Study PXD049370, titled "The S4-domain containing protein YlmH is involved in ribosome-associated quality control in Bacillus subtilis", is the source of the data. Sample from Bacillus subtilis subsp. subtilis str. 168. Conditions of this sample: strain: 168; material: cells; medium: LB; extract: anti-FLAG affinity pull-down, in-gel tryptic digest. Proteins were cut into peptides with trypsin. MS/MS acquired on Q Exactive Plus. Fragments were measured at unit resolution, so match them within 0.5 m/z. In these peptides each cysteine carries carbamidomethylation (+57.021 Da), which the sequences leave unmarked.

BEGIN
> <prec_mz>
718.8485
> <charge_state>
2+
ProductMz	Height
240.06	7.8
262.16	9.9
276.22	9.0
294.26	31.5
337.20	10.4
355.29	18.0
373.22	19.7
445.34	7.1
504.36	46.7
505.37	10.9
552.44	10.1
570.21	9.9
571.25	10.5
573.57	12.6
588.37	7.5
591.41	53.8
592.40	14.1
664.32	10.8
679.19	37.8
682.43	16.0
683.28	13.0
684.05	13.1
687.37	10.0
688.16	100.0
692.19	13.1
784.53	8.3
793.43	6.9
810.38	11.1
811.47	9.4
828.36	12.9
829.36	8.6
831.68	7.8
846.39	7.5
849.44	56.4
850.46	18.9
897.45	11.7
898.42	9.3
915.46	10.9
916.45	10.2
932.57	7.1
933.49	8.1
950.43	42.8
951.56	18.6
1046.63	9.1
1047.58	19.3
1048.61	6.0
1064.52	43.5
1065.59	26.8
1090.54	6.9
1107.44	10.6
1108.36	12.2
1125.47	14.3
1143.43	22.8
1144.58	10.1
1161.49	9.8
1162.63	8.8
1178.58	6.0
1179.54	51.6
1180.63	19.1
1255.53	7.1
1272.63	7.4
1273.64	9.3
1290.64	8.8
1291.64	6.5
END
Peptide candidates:
1. (+27.99)-TKDNTEESPIFK - 75%
2. TK(+27.99)DNTEESPIFK - 15%
Peaks accounted for (first sequence): b2-H2O = 240.06 | y2-H2O = 276.22 | y2 = 294.26 | b3 = 373.22 | y4 = 504.36 | y4 isotope = 505.37 | b5-H2O = 570.21 | b5-NH3 = 571.25 | b5 = 588.37 | y5 = 591.41 | y5 isotope = 592.40 | b7-H2O = 828.36 | b7 = 846.39 | y7 = 849.44 | y7 isotope = 850.46 | b8-H2O = 915.46 | y8-H2O = 932.57 | y8-NH3 or b8 = 933.49 | y8 = 950.43 | y8 isotope = 951.56 | y9 = 1064.52 | y9 isotope = 1065.59 | b10-H2O = 1125.47 | b10 = 1143.43 | b10 isotope = 1144.58 | y10 = 1179.54 | y10 isotope = 1180.63 | b11-H2O = 1272.63 | b11-NH3 = 1273.64 | b11 = 1290.64 | b11 isotope = 1291.64